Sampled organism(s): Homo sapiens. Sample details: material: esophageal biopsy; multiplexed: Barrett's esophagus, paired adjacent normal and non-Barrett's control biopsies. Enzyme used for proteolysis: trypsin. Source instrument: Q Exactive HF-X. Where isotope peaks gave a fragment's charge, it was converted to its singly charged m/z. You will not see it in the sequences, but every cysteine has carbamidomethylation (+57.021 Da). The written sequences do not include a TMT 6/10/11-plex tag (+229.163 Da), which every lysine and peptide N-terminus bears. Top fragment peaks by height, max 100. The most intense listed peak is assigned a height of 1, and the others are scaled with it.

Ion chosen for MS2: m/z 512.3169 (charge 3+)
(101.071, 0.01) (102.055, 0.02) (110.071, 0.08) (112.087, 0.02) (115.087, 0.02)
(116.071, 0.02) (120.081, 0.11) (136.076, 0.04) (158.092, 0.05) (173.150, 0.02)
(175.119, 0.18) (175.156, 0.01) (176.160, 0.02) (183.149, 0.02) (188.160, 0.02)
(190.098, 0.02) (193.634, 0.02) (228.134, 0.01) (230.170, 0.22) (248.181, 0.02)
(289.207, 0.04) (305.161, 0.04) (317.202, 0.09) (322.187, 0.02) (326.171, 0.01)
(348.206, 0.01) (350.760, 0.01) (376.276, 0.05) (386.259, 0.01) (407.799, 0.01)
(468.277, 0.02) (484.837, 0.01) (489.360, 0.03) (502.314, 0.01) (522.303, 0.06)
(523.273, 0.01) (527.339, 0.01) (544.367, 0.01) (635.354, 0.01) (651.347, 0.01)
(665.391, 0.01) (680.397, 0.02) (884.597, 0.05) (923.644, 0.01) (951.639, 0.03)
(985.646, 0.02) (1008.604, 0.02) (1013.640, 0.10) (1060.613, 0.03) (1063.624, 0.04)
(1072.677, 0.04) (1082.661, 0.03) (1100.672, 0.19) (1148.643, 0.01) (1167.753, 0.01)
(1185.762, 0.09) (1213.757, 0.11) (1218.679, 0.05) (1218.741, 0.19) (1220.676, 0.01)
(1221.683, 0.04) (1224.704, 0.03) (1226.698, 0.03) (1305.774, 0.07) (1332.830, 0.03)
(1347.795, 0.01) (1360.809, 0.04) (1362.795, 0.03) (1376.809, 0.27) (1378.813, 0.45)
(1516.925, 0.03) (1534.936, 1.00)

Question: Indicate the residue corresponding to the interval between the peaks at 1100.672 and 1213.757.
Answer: That is a gap of 113.085, so it matches leucine or isoleucine (L/I) (residue mass 113.084).

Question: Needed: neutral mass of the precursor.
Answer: 1533.929 Da, i.e. (m/z − 1.00728) × 3.

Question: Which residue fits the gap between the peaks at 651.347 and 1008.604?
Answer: The spacing comes out at 357.257. That corresponds to lysine (K) with a TMT 6/10/11-plex tag, residue mass 357.258.

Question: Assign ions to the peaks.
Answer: p (1534.936), cleaved tag (230.170), y8 (1218.741), b6 (1100.672), y1 (175.119), imm(F) (120.081), b7 (1213.757), b5 (1013.640), a7 (1185.762), b1 (317.202), y4 (522.303), b4 (884.597), y1-NH3 (158.092), y2-NH3 (305.161), a1 (289.207), a6 (1072.677), b6-H2O (1082.661), a5 (985.646), y6 (1008.604), imm(R-NH3) (112.087), imm(E) (102.055), y2 (322.187), b3 (527.339), y5 (651.347), a2 (386.259)

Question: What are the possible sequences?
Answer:
1. SPIKESLFR: 0.99

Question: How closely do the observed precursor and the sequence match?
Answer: The calculated m/z equals 512.3168; accordingly, the error equals +0.3 ppm.

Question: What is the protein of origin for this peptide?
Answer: Golgin subfamily A member 4 (GOLGA4, Q13439), residues 78 to 86.

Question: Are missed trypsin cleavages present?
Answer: Yes, 1: after K4.